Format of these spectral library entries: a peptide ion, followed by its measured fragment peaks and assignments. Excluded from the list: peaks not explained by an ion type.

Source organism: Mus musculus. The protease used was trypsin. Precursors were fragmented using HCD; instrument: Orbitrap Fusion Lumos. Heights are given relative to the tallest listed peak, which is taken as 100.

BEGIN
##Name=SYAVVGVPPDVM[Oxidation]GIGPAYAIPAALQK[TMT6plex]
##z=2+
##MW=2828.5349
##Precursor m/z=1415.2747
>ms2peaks
136.075:3 <immonium Y>
223.107:8 <a(2)>
226.118:3 <int(GPA)>
230.170:10 <whole tag>
240.134:4 <int(PAA)>
251.102:14 <b(2)>
304.129:5 <b(3)-H2O>
310.139:13 <int(PPD)>
322.140:20 <b(3)>
327.203:3 <int(AVVG)>
332.160:3 <int(PAY)>
353.218:3 <int(VGVP)>
376.275:15 <y(1)>
393.213:5 <a(4)>
403.197:9 <b(4)-H2O>
409.208:14 <int(VPPD)>
421.208:6 <b(4)>
504.334:11 <y(2)>
556.243:5 <int(PPDVM[Oxidation])>
559.287:6 <b(6)-H2O>
577.298:5 <b(6)>
613.265:6 <int(PPDVM[Oxidation]G)>
617.418:11 <y(3)>
688.455:10 <y(4)>
759.493:3 <y(5)>
856.545:100 <y(6)>
969.629:13 <y(7)>
1040.666:13 <y(8)>
1045.595:6 <y(19)-CH4SO^2+>
1046.097:13 <y(19)-CH4SO^2+ isotope>
1077.594:3 <y(19)^2+>
1078.096:7 <y(19)^2+ isotope>
1203.728:6 <y(9)>
1371.819:8 <y(11)>
1428.840:18 <y(12)>
1429.843:20 <y(12) isotope>
1598.945:3 <y(14)>
1599.946:4 <y(14) isotope>
END
Assignment confidence: very likely
Next best: SYAVGVVPPDVM[Oxidation]GIGPAYAIPAALQK[TMT6plex] | long shot

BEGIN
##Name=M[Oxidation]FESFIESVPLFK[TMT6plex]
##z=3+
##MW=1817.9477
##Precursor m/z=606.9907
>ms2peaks
120.081:10 <immonium F>
183.149:36 <int(PL-CO)>
199.071:6 <int(ES-H2O)>
207.113:1 <int(SF-CO)>
211.144:14 <int(PL)>
217.082:2 <int(ES)>
230.170:18 <whole tag>
231.113:5 <b(2)-CH4SO>
235.108:3 <int(SF)>
243.134:2 <int(IE)>
267.116:11 <a(2)>
277.119:3 <int(FE)>
295.111:20 <b(2)>
346.140:5 <int(FES-H2O)>
348.192:2 <int(SFI)>
360.156:5 <b(3)-CH4SO>
364.151:4 <int(FES)>
367.245:8 <y(4)^2+>
376.276:39 <y(1)>
406.143:2 <b(3)-H2O>
424.154:25 <b(3)>
447.188:3 <b(4)-CH4SO>
493.176:12 <b(4)-H2O>
511.186:8 <b(4)>
523.344:100 <y(2)>
594.256:3 <b(5)-CH4SO>
630.260:4 <a(5)>
636.428:40 <y(3)>
640.244:13 <b(5)-H2O>
658.254:9 <b(5)>
707.340:4 <b(6)-CH4SO>
733.481:86 <y(4)>
743.344:2 <a(6)>
753.329:2 <b(6)-H2O>
771.338:4 <b(6)>
END
Assignment confidence: near certain

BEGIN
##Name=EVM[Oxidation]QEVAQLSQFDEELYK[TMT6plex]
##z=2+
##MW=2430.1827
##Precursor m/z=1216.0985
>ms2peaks
200.103:8 <int(AQ)>
201.123:14 <a(2)>
216.098:9 <int(SQ)>
229.118:15 <b(2)>
230.170:44 <whole tag>
240.098:9 <int(QE-H2O)>
258.108:36 <int(QE)>
276.101:63 <int(M[Oxidation]Q)>
299.171:8 <int(VAQ)>
312.155:13 <b(3)-CH4SO>
339.166:10 <int(QEV-H2O)>
357.177:19 <int(QEV)>
358.143:99 <b(3)-H2O>
375.170:34 <int(VM[Oxidation]Q)>
376.153:21 <b(3)>
376.276:87 <y(1)>
405.144:54 <int(M[Oxidation]QE)>
428.214:9 <int(QEVA)>
440.214:11 <b(4)-CH4SO>
476.217:11 <a(4)>
486.202:37 <b(4)-H2O>
487.186:12 <b(4)-NH3>
504.212:34 <b(4)>
539.339:99 <y(2)>
569.256:8 <b(5)-CH4SO>
615.244:64 <b(5)-H2O>
633.255:30 <b(5)>
652.423:69 <y(3)>
714.312:11 <b(6)-H2O>
763.455:8 <y(4)-H2O>
781.466:44 <y(4)>
892.497:22 <y(5)-H2O>
910.507:68 <y(5)>
1025.534:51 <y(6)>
1172.603:55 <y(7)>
1283.635:19 <y(8)-NH3>
1300.661:26 <y(8)>
1369.680:12 <y(9)-H2O>
1387.693:100 <y(9)>
1482.766:8 <y(10)-H2O>
1500.776:53 <y(10)>
1611.808:18 <y(11)-NH3>
1628.834:17 <y(11)>
1699.872:46 <y(12)>
1798.941:12 <y(13)>
END
Assignment confidence: near certain

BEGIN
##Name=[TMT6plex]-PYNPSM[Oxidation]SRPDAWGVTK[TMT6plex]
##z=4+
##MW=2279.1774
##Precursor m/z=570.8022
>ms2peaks
159.092:24 <immonium W>
230.170:28 <whole tag>
239.165:4 <y(2)^2+>
376.276:43 <y(1)>
459.314:2 <y(2)-H2O>
462.292:8 <a(2)>
477.324:100 <y(2)>
490.287:13 <b(2)>
576.334:8 <a(3)>
576.392:10 <y(3)>
604.329:31 <b(3)>
615.402:3 <y(4)-H2O>
633.413:21 <y(4)>
687.327:2 <b(10)-NH3^2+>
695.835:22 <b(10)^2+>
696.336:29 <b(10)^2+ isotope>
731.354:5 <b(11)^2+>
824.391:2 <b(12)^2+>
852.903:10 <b(13)^2+>
END
Assignment confidence: very likely